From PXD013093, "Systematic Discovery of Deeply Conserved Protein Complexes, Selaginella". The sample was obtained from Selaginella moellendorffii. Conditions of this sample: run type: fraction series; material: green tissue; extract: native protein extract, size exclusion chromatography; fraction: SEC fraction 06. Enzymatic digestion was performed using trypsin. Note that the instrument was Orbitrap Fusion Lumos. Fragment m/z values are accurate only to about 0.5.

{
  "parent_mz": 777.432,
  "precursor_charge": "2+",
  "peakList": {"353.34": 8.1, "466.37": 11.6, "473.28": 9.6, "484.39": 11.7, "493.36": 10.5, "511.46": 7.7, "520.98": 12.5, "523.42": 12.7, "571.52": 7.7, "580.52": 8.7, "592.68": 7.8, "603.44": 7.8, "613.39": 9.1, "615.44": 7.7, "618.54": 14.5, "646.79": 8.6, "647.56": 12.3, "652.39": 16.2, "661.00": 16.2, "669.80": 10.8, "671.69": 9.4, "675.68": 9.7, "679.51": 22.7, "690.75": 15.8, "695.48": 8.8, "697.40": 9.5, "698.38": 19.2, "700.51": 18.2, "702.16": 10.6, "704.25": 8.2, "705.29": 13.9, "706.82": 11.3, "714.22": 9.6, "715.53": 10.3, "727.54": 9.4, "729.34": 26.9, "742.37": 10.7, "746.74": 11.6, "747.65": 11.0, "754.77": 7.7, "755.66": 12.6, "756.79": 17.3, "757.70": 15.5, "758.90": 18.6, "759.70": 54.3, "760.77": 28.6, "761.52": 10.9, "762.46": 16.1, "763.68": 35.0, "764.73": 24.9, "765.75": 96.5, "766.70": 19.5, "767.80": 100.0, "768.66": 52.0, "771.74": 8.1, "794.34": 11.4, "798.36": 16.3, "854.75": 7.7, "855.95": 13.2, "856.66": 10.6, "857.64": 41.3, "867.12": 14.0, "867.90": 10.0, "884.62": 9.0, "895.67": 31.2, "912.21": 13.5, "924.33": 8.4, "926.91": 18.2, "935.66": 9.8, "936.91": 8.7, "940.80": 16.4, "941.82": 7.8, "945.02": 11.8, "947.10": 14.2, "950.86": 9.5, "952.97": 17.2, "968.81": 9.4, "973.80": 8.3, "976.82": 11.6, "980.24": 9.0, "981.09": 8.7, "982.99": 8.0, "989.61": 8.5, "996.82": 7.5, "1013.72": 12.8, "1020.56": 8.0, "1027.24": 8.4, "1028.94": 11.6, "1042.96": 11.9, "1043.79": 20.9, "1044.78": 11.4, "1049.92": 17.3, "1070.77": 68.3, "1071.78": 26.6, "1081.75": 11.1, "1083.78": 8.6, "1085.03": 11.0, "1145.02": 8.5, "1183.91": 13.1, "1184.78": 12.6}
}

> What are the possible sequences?
LGSILGELANLYYK
Estimated probability: 99%
Competing matches: none

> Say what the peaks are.
466.37 = b5-H2O | 473.28 = y3 | 484.39 = b5 | 523.42 = b6-H2O | 592.68 = y10++ | 652.39 = b7-H2O | 700.51 = y5 | 884.62 = y7 | 1013.72 = y8 | 1070.77 = y9 | 1071.78 = y9 isotope | 1081.75 = b11

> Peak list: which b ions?
b5 and b11.

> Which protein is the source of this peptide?
Trafficking protein particle complex subunit 11 domain-containing protein (SELMODRAFT_422794, D8SJK3), residues 175 to 188.

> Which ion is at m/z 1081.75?
The ion observed at m/z 1081.75 is b11. It represents the first 11 residues (LGSILGELANL), charge 1+.